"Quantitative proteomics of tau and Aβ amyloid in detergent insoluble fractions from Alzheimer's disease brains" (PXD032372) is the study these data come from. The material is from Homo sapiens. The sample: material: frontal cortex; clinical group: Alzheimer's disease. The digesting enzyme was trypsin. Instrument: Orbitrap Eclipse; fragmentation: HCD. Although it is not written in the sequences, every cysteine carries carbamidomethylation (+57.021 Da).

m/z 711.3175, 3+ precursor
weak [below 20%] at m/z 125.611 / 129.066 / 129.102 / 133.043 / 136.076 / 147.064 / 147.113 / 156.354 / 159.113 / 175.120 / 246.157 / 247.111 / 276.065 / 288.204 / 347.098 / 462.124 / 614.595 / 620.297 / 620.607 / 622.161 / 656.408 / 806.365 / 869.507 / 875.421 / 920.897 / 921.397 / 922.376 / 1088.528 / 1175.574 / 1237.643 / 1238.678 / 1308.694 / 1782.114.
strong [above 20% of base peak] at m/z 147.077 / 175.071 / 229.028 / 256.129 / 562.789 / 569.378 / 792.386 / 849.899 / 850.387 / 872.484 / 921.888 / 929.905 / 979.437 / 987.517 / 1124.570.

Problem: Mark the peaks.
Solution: {"175.12": "y1", "246.16": "y2", "569.38": "y5", "656.41": "y6", "872.48": "y8", "987.52": "y9", "1124.57": "y10", "562.79": "y10(2+)", "1237.64": "y11", "1308.69": "y12", "792.39": "y14(2+)", "849.90": "y15(2+)", "929.91": "y16(2+)", "979.44": "y17(2+)", "175.07": "b2", "920.90": "y16-H2O(2+)", "921.40": "y16-NH3(2+)", "256.13": "b3-H2O", "147.08": "a2", "276.07": "int CD", "133.04": "imm. C(cam)"}

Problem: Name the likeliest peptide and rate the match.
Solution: SSVCDCDALHDSESPLLAR
Chance of being right: 99%
Also possible: n/a

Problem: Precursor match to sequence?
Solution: The theoretical m/z is 711.3176, which gives an error of -0.2 ppm.

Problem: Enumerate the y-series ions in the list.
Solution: y1, y2, y5, y6, y8, y9, y10, y11, y12, y14, y15, y16 and y17.

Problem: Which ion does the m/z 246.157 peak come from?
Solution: The peak at m/z 246.157 comes from y2, that is, the last 2 residues (AR), charge 1+.

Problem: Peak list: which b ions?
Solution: b2.